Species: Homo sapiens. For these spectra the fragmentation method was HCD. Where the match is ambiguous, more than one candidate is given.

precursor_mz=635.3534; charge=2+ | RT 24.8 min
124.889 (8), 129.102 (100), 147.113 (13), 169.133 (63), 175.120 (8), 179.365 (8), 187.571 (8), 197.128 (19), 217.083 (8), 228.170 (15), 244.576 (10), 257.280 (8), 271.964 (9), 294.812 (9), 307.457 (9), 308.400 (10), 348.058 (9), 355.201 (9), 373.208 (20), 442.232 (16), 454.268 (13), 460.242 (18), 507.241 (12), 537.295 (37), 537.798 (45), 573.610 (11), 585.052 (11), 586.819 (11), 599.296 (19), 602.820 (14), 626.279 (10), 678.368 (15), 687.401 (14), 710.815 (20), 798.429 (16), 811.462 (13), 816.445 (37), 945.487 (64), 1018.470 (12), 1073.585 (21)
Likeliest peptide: PVKEEVKSPEK [0.99]
PTMs: none
Precursor error: -4.2 ppm
Organism: Homo sapiens
Residues the ladder does not order: P1-V2, V6-K7, P9-E10
Peak annotations: 129.102 y1-H2O, 945.487 y8, 169.133 a2, 537.798 y9^2+ isotope, 816.445 y7, 537.295 y9^2+, 1073.585 y9, 373.208 y3, 197.128 b2, 460.242 y4, 798.429 y7-H2O, 442.232 y4-H2O, 228.170 int VK, 687.401 y6, 147.113 y1, 454.268 b4, 355.201 y3-H2O